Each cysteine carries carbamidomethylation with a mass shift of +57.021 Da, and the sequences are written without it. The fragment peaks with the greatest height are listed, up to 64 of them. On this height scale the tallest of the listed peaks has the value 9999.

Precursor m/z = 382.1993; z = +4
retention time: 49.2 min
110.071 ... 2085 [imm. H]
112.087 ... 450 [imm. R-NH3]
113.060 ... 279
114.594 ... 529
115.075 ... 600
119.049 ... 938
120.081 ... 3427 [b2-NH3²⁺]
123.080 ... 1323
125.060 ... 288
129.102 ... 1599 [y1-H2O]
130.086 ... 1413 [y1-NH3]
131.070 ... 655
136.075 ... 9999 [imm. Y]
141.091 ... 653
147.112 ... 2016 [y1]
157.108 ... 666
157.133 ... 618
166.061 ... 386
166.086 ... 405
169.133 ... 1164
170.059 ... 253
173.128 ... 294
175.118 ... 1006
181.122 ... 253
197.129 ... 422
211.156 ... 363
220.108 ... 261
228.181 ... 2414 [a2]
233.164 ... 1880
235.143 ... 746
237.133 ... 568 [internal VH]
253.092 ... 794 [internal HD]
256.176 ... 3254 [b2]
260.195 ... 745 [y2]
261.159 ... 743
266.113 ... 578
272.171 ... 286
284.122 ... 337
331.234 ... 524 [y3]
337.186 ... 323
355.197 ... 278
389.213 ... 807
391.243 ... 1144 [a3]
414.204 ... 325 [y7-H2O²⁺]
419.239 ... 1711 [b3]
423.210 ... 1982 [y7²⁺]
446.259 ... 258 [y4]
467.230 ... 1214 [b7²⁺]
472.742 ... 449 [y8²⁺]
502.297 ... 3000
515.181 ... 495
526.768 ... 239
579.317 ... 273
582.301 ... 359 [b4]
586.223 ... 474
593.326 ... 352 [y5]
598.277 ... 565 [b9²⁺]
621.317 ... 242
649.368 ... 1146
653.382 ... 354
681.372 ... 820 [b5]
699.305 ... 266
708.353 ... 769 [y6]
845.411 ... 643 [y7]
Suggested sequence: RVYYVHDFDALK
Confidence: 99%
Other contenders: -
Mods: none
Chemical formula: C72H104N18O19
Precursor mass error: -2.9 ppm
Cleavages seen: 10 of 11
Taxon: Homo sapiens
Observed mass: 1524.768 Da
Order not shown by the fragments: R1-V2

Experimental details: In terms of species, the sample is from Homo sapiens. Recorded for this sample: material: lung tissue; clinical group: lung adenocarcinoma tumor; method: nanoLC-MS/MS, Q Exactive Plus, data-dependent, label-free. The proteins were cleaved with trypsin. Fragmentation | HCD.